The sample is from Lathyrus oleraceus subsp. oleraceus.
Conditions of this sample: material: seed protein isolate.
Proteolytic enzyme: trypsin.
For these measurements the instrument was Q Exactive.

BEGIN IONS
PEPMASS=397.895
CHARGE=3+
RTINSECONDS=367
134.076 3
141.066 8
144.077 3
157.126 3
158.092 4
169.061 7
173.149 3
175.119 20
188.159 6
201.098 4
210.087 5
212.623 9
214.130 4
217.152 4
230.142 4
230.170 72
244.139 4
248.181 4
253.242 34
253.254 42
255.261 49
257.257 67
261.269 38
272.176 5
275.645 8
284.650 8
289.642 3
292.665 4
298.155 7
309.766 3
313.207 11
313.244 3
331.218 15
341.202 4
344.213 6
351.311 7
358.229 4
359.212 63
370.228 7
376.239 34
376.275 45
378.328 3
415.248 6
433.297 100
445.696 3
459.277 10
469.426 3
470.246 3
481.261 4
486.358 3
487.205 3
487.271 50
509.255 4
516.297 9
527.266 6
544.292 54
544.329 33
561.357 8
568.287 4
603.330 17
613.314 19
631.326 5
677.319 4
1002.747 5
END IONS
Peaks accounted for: 376.28 -> y1 +K(tmt), 433.30 -> y2 +G, 217.15 -> y2^2+, 561.36 -> y3 +Q, 359.21 -> b1 +(tmt)-E, 487.27 -> b2 +Q, 544.29 -> b3 +G, 631.33 -> b4 +S, 544.33 -> y3-NH3, 470.25 -> b2-NH3, 527.27 -> b3-NH3, 613.31 -> b4-H2O, 331.22 -> a1, 459.28 -> a2, 516.30 -> a3, 603.33 -> a4, 230.17 -> tag ion
Best hit: (tmt)-EQGSQGK(tmt) (0.99)
Modified residues: a TMT 6/10/11-plex tag on the N-terminus and a TMT 6/10/11-plex tag on K7 | Elemental formula: C44[13C]8H88N12[15N]2O17 | Calculated monoisotopic mass: 1190.6661 Da | Intensity explained: 52% | Backbone bonds with an ion: 6 of 6 | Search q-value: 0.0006 | Precursor neutral mass: 1190.663 Da | Stretches of unproven order: none